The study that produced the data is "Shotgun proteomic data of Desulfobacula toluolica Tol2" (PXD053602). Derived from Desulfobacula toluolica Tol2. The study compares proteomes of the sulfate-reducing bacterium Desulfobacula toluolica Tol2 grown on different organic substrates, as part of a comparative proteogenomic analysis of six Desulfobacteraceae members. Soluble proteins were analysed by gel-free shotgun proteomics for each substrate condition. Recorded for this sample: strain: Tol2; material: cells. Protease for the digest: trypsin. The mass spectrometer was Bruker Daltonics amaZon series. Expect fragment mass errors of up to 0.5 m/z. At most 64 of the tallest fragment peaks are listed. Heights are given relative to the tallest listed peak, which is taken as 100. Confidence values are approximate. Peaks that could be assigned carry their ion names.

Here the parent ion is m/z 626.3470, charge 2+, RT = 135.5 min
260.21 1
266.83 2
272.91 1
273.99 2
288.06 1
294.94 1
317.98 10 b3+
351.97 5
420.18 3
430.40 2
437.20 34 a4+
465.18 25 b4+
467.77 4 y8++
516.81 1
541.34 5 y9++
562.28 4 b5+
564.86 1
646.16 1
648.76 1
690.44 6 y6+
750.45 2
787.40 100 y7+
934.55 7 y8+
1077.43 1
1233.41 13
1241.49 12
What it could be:
#1 LGFFPPYAALR	99%
Mods: none; Elemental formula: C63H90N14O13; Precursor mass error: -1.4 ppm; Matched intensity: 80%; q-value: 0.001; Protein: Enoyl-CoA hydratase/isomerase related to dienoyl-CoA hydratase (TOL2_C38220, K0NPB9); Protein positions: 133-143; Neutral mass: 1250.679 Da